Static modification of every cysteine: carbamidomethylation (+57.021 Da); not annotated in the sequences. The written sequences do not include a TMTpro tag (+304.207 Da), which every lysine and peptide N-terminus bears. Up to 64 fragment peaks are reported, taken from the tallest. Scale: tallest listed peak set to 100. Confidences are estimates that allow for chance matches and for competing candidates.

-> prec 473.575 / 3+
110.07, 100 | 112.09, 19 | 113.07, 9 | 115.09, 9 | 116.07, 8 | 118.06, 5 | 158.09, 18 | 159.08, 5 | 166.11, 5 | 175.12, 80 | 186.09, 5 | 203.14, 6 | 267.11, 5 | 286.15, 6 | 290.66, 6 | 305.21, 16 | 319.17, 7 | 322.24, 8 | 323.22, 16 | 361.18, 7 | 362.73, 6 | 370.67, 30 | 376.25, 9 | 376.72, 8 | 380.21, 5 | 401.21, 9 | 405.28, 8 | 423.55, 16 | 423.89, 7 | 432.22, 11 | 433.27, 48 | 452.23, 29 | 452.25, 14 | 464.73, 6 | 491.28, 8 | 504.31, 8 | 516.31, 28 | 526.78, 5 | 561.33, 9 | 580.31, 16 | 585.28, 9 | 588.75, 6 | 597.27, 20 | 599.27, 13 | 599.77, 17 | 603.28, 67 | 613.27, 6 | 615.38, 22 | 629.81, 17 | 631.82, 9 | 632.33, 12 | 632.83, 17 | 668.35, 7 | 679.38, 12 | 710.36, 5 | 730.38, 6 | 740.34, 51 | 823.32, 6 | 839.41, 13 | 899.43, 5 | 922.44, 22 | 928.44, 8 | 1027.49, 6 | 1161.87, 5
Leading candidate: QM(ox)VHEGNQR (confidence 99%)
Molecular formula: C51[13C]7H96N18[15N]2O19S
Theoretical neutral mass: 1417.7057 Da
Share of listed intensity explained: 61%
Cleavages seen: 5 of 8
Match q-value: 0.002
Annotation: 175.12 is y1; 603.28 is y5; 740.34 is y6; 370.67 is y6++; 839.41 is y7; 433.27 is b1; 580.31 is b2; 679.38 is b3; 158.09 is y1-NH3; 286.15 is y2-NH3; 585.28 is y5-H2O; 922.44 is y8-CH4SO; 516.31 is b2-CH4SO; 615.38 is b3-CH4SO; 928.44 is b5-NH3; 464.73 is b5-NH3++; 405.28 is a1; 452.25 is prec-CH4SO+++; 267.11 is int HE; 110.07 is Imm-H; 112.09 is Imm-R-NH3; 305.21 is whole tag

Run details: Sample: Homo sapiens. enzyme=trypsin. Peptides were fragmented with HCD and the spectra were recorded on Orbitrap Exploris 480.